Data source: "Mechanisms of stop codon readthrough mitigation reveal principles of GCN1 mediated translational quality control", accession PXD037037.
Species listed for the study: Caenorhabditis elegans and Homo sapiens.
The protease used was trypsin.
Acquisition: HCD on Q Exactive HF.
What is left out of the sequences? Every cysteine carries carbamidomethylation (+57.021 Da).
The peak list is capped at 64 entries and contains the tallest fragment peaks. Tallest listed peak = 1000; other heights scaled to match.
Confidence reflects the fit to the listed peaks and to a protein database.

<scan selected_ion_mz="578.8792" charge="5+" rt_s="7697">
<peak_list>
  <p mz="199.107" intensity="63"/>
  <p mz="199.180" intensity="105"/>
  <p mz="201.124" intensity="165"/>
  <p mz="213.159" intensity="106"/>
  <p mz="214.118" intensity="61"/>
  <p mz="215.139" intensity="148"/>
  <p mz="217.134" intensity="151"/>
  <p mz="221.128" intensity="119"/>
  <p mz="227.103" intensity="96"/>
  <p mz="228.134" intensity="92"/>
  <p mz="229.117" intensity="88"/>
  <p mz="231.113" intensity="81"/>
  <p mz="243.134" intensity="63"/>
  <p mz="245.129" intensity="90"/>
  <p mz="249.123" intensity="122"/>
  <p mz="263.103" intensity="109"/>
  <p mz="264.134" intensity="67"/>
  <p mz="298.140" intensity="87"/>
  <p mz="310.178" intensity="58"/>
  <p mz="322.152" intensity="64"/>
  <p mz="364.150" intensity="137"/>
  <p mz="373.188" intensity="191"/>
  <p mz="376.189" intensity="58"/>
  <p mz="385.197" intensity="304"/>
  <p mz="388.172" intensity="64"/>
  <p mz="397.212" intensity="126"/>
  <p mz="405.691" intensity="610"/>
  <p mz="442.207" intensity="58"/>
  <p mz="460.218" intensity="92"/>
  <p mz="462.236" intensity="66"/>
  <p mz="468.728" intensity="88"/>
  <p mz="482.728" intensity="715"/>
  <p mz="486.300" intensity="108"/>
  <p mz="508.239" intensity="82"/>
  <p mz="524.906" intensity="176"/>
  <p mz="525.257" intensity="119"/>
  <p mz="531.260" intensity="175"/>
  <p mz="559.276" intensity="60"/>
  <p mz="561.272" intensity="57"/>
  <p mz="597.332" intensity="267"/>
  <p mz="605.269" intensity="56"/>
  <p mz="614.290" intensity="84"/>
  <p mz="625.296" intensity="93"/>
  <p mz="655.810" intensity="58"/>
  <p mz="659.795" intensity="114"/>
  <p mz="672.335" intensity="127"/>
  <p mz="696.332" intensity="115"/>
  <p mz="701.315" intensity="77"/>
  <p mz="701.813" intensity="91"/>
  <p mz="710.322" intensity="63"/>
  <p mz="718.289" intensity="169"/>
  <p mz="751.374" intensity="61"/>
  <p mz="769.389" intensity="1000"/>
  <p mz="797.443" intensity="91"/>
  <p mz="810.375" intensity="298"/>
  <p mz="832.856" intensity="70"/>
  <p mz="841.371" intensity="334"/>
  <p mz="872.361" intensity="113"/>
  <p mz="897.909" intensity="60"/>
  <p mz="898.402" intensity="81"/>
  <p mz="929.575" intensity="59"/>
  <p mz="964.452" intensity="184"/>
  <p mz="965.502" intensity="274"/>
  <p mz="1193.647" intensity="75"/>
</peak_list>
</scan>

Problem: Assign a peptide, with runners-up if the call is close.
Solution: GHGHHVANPGPPCTFDLMPVPFQSYK
Match probability: 99%

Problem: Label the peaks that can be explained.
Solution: 199.11: y3^2+; 201.12: int DL-CO; 217.13: int PF-CO; 221.13: int TF-CO; 229.12: int DL; 231.11: int TF-H2O; 245.13: int PF; 249.12: int TF; 263.10: int FD; 310.18: y2; 322.15: b10^3+; 364.15: int TFD; 373.19: int PFQ; 376.19: y6-H2O^2+; 385.20: y6^2+; 397.21: y3; 405.69: b8^2+; 460.22: int PFQS; 482.73: b10^2+; 508.24: y4-NH3; 531.26: b11^2+; 625.30: b6; 659.80: b13^2+; 672.34: y5; 696.33: b7; 701.32: b14-H2O^2+; 701.81: b14-NH3^2+; 710.32: b14^2+; 718.29: int PPCTFD; 751.37: y6-H2O; 769.39: y6; 810.38: b8; 832.86: b16-NH3^2+; 841.37: b16^2+; 897.91: b17^2+; 964.45: b10; 965.50: y8